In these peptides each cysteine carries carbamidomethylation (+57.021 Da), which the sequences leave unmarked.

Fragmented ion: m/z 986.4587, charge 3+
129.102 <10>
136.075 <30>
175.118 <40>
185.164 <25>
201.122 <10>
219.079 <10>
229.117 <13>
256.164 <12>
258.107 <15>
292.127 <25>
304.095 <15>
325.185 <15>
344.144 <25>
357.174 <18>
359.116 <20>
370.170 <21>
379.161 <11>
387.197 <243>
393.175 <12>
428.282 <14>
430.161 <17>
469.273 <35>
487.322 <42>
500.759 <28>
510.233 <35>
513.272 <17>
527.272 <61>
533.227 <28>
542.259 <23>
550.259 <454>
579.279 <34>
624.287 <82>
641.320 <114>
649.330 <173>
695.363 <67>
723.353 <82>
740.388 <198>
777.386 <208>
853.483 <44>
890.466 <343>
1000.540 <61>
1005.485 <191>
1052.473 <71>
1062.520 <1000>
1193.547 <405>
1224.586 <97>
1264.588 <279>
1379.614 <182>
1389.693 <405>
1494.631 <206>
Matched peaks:
175.118	y1
387.197	y3
550.259	y4
649.330	y5
777.386	y6
890.466	y7
1005.485	y8
1062.520	y9
1193.547	y10
1264.588	y11
1379.614	y12
1494.631	y13
527.272	b5
641.320	b6
740.388	b7
853.483	b8
370.170	y3-NH3
533.227	y4-NH3
624.287	b6-NH3
723.353	b7-NH3
185.164	a2
201.122	internal-DI-CO
219.079	internal-M(ox)A
229.117	internal-DI
292.127	internal-YQ
304.095	internal-MGD
357.174	internal-IEN
359.116	internal-QDD
393.175	internal-TYQ
136.075	immonium Y
Peptide call: VIENANVIM(ox)ATYQDDAMGDIQVYPDR, 0.99
Elemental formula: C126H197N33O45S2 | Error: -1.4 ppm | Matched intensity: 81% | Backbone bonds with an ion: 16 of 25 | Precursor neutral mass: 2956.354 Da

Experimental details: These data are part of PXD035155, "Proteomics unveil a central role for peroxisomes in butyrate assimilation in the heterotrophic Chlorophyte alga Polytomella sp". Taxon: Polytomella sp. SAG 198.80. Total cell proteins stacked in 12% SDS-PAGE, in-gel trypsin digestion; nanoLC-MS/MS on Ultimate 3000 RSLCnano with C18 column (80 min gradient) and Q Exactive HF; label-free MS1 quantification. The sample: strain: SAG 198.80; material: cells; medium: HBP medium with butyrate (1 gC/L); time: exponential growth phase. Proteins were cut into peptides with trypsin. Spectrometer: Q Exactive HF.